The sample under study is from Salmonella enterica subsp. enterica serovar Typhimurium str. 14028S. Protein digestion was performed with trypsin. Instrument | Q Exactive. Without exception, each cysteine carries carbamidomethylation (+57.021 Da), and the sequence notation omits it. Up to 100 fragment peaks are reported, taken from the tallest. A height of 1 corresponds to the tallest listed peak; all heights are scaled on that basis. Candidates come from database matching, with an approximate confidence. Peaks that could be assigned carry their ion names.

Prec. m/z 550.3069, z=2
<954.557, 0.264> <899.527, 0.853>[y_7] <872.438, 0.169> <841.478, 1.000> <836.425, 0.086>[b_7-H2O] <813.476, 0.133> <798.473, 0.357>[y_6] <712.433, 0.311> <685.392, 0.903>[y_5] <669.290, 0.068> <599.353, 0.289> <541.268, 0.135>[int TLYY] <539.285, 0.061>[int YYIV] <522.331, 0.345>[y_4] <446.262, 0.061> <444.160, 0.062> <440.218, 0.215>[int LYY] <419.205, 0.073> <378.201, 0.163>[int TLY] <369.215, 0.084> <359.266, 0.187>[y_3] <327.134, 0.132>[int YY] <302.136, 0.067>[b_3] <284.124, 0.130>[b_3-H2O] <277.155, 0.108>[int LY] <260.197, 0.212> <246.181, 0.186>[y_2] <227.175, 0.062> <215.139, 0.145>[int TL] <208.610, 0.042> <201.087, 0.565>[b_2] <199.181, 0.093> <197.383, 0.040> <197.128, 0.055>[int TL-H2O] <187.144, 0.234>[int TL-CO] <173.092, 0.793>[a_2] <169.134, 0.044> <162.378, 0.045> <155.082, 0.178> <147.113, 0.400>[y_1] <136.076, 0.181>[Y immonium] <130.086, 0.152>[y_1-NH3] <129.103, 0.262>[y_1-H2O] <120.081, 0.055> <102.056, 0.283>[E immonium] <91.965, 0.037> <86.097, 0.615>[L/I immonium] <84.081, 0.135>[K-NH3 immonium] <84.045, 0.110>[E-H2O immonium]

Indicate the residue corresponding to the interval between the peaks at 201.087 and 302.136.
Here the gap is 101.049, a match for threonine (T) with its residue mass of 101.048.

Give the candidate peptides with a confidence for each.
1. AETLYYIVK 99%

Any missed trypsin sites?
No missed cleavages.

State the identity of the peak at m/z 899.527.
Ion: y_7. m/z: 899.527. Corresponds to the last 7 residues (TLYYIVK), charge 1+.

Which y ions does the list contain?
y1, y2, y3, y4, y5, y6 and y7.

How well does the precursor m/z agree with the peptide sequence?
Theoretical m/z = 550.3053, thus error = +2.8 ppm.